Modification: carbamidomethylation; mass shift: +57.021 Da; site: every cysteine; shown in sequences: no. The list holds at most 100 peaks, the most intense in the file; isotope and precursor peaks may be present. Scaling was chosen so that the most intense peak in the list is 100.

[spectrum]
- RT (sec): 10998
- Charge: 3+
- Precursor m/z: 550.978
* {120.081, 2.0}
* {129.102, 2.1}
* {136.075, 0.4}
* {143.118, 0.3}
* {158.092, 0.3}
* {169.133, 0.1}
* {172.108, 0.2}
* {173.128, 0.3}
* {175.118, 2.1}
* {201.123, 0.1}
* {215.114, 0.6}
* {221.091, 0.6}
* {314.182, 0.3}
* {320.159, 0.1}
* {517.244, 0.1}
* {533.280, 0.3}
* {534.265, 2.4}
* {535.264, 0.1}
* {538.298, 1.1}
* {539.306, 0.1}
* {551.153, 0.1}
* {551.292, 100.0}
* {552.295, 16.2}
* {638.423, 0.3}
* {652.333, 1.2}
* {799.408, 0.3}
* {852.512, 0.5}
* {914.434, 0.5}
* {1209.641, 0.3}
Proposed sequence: LSLKPVVDFNSYLR [secure, 99%]
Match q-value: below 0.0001 | Source protein: Uncharacterized protein (PP_5658, A0A140FWK7) | Protein positions: 37-50 | Neutral mass: 1649.912 Da
What each peak is:
  175.118 y1
  538.298 y4
  652.333 y5
  799.408 y6
  914.434 y7
  201.123 b2
  638.423 b6
  852.512 b8
  158.092 y1-NH3
  173.128 a2
  120.081 F immonium
  136.075 Y immonium
  539.306 y4 M+1

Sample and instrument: Taxonomy: Pseudomonas putida KT2440. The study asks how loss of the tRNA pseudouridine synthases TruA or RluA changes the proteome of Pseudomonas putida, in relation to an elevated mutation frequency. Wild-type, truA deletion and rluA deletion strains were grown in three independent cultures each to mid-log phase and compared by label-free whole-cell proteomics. Sample conditions: strain: PaW85 (KT2440 isogenic); material: whole cells; genotype: wild type; medium: M9 glucose + casamino acids; time: mid-log phase. Protein digestion was performed with trypsin. The mass spectrometer used for acquisition was LTQ Orbitrap XL.